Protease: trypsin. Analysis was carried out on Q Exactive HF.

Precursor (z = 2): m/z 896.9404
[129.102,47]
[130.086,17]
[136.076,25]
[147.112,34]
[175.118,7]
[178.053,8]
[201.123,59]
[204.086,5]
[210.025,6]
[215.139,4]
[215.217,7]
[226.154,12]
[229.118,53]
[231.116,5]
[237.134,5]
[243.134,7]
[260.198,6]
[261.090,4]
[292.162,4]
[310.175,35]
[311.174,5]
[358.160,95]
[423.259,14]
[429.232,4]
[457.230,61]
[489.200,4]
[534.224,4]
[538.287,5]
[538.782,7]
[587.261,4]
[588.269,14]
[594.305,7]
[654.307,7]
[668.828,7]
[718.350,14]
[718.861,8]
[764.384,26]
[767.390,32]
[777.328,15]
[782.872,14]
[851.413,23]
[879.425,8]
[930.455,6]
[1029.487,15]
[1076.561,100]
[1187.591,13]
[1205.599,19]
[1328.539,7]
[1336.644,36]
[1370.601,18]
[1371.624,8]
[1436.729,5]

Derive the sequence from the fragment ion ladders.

The 2+ precursor ion, m/z 896.9404, has neutral mass 1791.866 Da.

Starting from water plus a proton (19.018), the y series reads from the C-terminus:
y1 147.112: +128.094 = K
y2 310.175: +163.063 = Y
y3 423.259: +113.084 = L/I
y4 538.287: +115.028 = D
y6 764.384: +226.097 = a gap (could be E + P, in either order)
y7 851.413: +87.029 = S
y9 1076.561: +225.148 = a gap (could be K + P, in either order)
y10 1205.599: +129.038 = E
y11 1336.644: +131.045 = M
Gap from the last y ion to MH+: 456.23 = a gap, not read here

b series (read from the N-terminus; start 1.007, a proton):
b2 229.118: +228.111 = a gap (could be D + L/I, or E + V, or M + P, in either order)
b3 358.160: +129.042 = E
b4 457.230: +99.070 = V
b5 588.269: +131.039 = M
b(n) 1029.487: +441.218 = a gap, not read here
b(n) 1370.601: +341.114 = a gap, not read here
Gap from the last b ion to MH+ - H2O: 404.26 = a gap, not read here

Putting the steps together: [gap 228.111]EVME[gap 225.148]S[gap 226.097]DLYK. This is not a full sequence. Mass does not tell L from I, so L stands for either.

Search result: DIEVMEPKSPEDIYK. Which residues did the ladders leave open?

- DI: calculated 228.111, observed 228.111
- PK: calculated 225.148, observed 225.148
- PE: calculated 226.095, observed 226.097
Whole peptide: calculated 1791.860 Da, measured 1791.866.

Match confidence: 0.99
Annotation:
- y9, 1076.561
- b3, 358.160
- b4, 457.230
- a2, 201.123
- b2, 229.118
- y1-H2O, 129.102
- y11, 1336.644
- y2, 310.175
- y1, 147.112
- y6, 764.384
- imm. Y, 136.076
- y7, 851.413
- y10, 1205.599
- b12, 1370.601
- y1-NH3, 130.086
- b9, 1029.487
- y12++, 718.350
- y3, 423.259
- y13++, 782.872
- b5, 588.269
- y10-H2O, 1187.591
- internal PK, 226.154
- y10-H2O++, 594.305
- y11++, 668.828
- internal IE, 243.134
- internal PKSPED, 654.307
- y9++, 538.782
- internal VM, 231.116
- y4, 538.287
- a4, 429.232
- internal EVME, 489.200
- internal ME, 261.090
- internal IE-CO, 215.139
- y2-H2O, 292.162